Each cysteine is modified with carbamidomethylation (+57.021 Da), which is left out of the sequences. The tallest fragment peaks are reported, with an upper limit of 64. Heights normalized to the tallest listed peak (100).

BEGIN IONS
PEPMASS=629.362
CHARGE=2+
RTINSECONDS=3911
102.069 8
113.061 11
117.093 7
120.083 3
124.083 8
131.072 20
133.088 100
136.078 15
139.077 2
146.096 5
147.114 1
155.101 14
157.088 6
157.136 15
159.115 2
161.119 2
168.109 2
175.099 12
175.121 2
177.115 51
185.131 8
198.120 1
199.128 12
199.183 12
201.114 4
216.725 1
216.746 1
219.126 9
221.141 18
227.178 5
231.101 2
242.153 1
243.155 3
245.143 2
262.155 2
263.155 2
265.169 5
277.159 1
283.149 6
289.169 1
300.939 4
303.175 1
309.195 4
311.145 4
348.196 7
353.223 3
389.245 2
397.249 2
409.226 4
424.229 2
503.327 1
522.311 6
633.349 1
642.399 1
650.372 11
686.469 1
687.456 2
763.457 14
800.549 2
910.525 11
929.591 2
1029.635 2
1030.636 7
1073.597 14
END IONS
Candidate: AIYFLQIFSR, 0.99
Modifications: none | Elemental formula: C62H92N14O14 | Calculated monoisotopic mass: 1256.6917 Da | Matched intensity: 23% | Bond coverage: 8 of 9 | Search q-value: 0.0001 | Organism: Carnobacterium divergens | Residues whose order the peaks leave open: A1-I2
Identified fragments:
| m/z | ion |
|---|---|
| 175.121 | y(1) |
| 262.155 | y(2) |
| 409.226 | y(3) |
| 522.311 | y(4) |
| 650.372 | y(5) |
| 763.457 | y(6) |
| 910.525 | y(7) |
| 1073.597 | y(8) |
| 185.131 | b(2) |
| 348.196 | b(3) |
| 633.349 | y(5)-17 |
| 157.136 | a(2) |
| 424.229 | internal IYF |
| 120.083 | imm(F) |
| 136.078 | imm(Y) |

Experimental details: Sample conditions: material: bacterial cells; medium: meat simulation medium; time: exponential growth phase. Protein digestion was performed with trypsin. Recorded with HCD fragmentation (instrument: Q Exactive HF-X).